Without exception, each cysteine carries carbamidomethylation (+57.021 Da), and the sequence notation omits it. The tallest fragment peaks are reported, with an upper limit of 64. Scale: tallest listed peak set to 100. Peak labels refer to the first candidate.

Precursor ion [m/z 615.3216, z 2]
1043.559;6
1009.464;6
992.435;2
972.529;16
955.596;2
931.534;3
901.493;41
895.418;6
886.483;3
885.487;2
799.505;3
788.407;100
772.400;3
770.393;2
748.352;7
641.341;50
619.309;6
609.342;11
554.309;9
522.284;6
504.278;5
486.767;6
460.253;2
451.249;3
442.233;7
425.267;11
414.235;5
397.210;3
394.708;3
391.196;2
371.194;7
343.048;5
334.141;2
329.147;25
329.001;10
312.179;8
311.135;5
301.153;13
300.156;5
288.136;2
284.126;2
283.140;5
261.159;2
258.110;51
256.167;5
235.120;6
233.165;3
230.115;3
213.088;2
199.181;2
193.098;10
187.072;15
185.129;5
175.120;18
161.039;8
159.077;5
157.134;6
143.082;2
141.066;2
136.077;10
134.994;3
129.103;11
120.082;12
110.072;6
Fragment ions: 175.120 = y1 +R, 312.179 = y2 +H, 425.267 = y3 +L, 554.309 = y4 +E, 641.341 = y5 +S, 788.407 = y6 +F, 394.708 = y6++, 901.493 = y7 +L, 451.249 = y7++, 972.529 = y8 +A, 486.767 = y8++, 1043.559 = y9 +A, 522.284 = y9++, 187.072 = b2 +AD, 258.110 = b3 +A, 329.147 = b4 +A, 442.233 = b5 +L, 770.393 = y6-H2O, 311.135 = b4-H2O, 159.077 = a2, 230.115 = a3, 301.153 = a4, 414.235 = a5, 143.082 = int. AA, 157.134 = int. AL-CO, 185.129 = int. AL, 233.165 = int. LF-CO, 256.167 = int. AAL, 261.159 = int. LF, 371.194 = int. DAAL, 110.072 = imm. H, 120.082 = imm. F
Proposed sequence: ADAALFSELHR
P(correct): 99%
Alternative assignments: none
Modified residues: none
Chemical formula: C54H84N16O17
Calculated mass: 1228.6200 Da
Mass error: +7.0 ppm
Matched intensity: 75%
Protein: Gamma-tubulin complex component 3 (TUBGCP3, Q96CW5)
Measured neutral mass: 1228.629 Da

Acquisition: Biological source: Homo sapiens. The data were collected using HCD fragmentation.